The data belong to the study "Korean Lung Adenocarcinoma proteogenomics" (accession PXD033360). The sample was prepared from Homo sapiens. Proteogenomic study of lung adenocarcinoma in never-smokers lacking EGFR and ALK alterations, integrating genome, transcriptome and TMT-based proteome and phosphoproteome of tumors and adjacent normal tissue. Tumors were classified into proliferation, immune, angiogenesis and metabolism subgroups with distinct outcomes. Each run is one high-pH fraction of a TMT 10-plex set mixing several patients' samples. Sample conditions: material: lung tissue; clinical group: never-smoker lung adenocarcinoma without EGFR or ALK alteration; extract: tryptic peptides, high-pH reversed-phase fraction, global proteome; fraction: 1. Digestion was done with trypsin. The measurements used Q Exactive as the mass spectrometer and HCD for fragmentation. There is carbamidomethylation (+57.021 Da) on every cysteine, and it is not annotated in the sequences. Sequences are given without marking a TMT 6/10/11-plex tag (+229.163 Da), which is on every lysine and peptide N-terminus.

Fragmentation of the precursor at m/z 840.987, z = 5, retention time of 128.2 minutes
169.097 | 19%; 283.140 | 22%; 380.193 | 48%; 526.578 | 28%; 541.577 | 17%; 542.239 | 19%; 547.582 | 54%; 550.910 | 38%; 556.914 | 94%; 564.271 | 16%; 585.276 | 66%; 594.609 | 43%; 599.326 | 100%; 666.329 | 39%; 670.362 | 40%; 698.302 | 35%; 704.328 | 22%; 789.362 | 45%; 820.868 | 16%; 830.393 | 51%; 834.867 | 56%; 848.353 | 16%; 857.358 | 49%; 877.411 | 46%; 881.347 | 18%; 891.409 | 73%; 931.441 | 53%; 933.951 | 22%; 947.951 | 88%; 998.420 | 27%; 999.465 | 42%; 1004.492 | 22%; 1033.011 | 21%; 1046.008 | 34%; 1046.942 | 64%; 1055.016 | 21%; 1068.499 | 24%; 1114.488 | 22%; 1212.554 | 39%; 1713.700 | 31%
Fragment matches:
y6	599.326
b12 3+	556.914
b14 2+	947.951
b13 2+	891.409
y20 2+	1046.942
b12 2+	834.867
y9	931.441
y8	830.393
y16 2+	857.358
PPAN internal	380.193
b13 3+	594.609
b7	999.465
y7	670.362
b4	666.329
y12	1212.554
y20 3+	698.302
b16-H2O 2+	1046.008
y16	1713.700
y19 2+	998.420
y10	1068.499
b15 2+	1004.492
b10 2+	704.328
PAN internal	283.140
b8	1114.488
b16 2+	1055.016
PA internal	169.097
y16-H2O 2+	848.353
Best candidate: SGYEFADDRHTCILITPPANPCEDGSHTCAPAGQAR [fairly confident, 90%]
PTMs: only the fixed ones
Elemental formula: C173[13C]4H271N52[15N]O60S3
Calculated monoisotopic mass: 4199.9051 Da
Explained intensity: 74%
Bond coverage: 17 of 35
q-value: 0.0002
Protein match: Nidogen-2 (NID2, Q14112)
Location: 831-866
Precursor neutral mass: 4199.899 Da